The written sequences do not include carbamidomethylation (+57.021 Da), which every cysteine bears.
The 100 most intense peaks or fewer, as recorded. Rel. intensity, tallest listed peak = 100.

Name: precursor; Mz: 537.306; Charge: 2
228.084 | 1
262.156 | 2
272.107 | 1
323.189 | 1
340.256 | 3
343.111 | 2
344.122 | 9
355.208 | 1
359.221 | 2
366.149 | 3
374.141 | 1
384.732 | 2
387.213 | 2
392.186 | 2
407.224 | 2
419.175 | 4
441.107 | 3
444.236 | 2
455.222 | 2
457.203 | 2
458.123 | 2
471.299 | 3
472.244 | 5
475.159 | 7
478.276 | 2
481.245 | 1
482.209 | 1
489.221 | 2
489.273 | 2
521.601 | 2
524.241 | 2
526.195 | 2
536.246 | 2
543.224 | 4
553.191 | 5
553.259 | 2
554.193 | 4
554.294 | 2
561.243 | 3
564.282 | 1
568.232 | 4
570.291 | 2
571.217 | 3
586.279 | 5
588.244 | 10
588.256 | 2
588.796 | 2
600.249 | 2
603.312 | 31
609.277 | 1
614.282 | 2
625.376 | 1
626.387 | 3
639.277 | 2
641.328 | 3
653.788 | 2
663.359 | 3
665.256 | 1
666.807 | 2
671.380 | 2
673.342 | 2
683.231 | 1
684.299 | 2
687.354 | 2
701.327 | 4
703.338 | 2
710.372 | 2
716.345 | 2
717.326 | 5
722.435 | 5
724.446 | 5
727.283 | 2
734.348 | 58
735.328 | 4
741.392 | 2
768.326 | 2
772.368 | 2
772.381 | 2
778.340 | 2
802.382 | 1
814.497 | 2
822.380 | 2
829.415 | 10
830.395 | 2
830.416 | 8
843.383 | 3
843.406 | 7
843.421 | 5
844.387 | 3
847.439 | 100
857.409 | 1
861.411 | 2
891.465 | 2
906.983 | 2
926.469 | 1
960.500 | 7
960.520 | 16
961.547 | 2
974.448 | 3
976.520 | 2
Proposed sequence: ILLMNNDLK, 99%
Theoretical neutral mass: 1072.5951 Da; Intensity explained: 57%; Cleavages seen: 5 of 8; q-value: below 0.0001; Measured neutral mass: 1072.597 Da; Residues whose order the peaks leave open: N6-K9
Annotation:
m/z 340.26: b3
m/z 344.12: internal NND
m/z 457.20: internal NNDL
m/z 471.30: b4
m/z 472.24: y4-NH3
m/z 475.16: internal MNND
m/z 489.27: y4
m/z 586.28: y5-NH3
m/z 603.31: y5
m/z 716.35: y6-H2O
m/z 717.33: y6-NH3
m/z 734.35: y6
m/z 829.42: y7-H2O
m/z 830.40: y7-NH3
m/z 830.42: y7-H2O isotope
m/z 847.44: y7
m/z 960.52: y8

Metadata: The sample comes from Chryseobacterium nematophagum. Experimental condition: material: culture supernatant (secreted proteins); genotype: wild type; time: overnight culture; extract: TCA precipitation. The protease here was trypsin. Measurements were performed with timsTOF HT as the instrument.